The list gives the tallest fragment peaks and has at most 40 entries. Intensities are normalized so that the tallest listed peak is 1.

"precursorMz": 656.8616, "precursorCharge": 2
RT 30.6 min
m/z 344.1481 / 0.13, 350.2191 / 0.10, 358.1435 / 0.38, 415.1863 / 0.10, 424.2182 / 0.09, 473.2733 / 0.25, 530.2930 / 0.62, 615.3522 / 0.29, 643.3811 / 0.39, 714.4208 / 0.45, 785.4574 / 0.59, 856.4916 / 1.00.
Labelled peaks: 856.49 y9, 530.29 y5, 785.46 y8, 714.42 y7, 643.38 y6, 473.27 y4, 344.15 int DEV, 415.19 int DEVA
Matches:
#1 LDEVAAAIGPQTK (secure, 99%)
Molecular formula: C57H97N15O20
Monoisotopic mass: 1311.7034 Da
Intensity explained: 80%
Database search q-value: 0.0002
Observed mass: 1311.709 Da
Stretches of unproven order: L1-V4, P10-K13

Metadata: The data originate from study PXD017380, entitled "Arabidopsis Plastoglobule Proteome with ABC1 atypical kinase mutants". The material is from Arabidopsis thaliana. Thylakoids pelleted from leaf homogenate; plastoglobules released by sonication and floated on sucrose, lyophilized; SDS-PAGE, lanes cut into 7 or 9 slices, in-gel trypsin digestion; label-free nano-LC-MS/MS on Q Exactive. Experimental condition: strain: Col-0; time: 2.5 weeks growth; medium: soil, 16 hour photoperiod. The proteins underwent trypsin digestion. Instrument used: Q Exactive.